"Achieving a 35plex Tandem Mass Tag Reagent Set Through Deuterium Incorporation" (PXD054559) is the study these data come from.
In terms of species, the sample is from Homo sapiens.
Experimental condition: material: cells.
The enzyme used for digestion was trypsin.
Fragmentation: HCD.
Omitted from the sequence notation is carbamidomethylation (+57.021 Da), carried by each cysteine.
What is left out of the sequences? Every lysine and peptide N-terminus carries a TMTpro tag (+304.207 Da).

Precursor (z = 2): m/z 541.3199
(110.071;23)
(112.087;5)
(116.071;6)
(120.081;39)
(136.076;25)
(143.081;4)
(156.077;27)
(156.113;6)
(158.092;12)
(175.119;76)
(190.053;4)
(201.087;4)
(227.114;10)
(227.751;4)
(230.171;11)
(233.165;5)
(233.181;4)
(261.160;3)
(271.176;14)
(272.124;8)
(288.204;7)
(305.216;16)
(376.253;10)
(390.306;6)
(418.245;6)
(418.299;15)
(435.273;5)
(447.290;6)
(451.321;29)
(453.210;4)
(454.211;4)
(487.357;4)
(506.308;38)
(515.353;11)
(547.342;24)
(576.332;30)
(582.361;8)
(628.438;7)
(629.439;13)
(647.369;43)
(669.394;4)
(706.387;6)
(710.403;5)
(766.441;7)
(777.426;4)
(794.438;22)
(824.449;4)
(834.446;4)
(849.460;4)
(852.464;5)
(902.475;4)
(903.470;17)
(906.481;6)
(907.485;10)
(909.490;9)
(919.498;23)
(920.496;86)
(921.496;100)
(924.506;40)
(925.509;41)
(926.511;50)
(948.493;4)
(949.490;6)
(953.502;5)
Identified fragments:
- imm. R-NH3, 112.087
- imm. F, 120.081
- y1-NH3, 158.092
- y1, 175.119
- y2-NH3, 271.176
- internal AEA, 272.124
- y2, 288.204
- whole tag, 305.216
- b1, 376.253
- y3-NH3, 418.245
- y3, 435.273
- b2, 447.290
- y4, 506.308
- b3, 576.332
- b4, 647.369
- y6, 706.387
- a5, 766.441
- b5, 794.438
Rank 1: AAEAFLR, 98%
Formula: C43[13C]7H81N11[15N]2O13
Share of listed intensity explained: 34%
Backbone bonds with an ion: 6 of 6
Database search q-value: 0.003
Source protein: Ribosome biogenesis protein BMS1 homolog (BMS1, Q14692)
Position in protein: 675-681
Protein's organism: Homo sapiens
Precursor neutral mass: 1080.625 Da
Order not shown by the fragments: none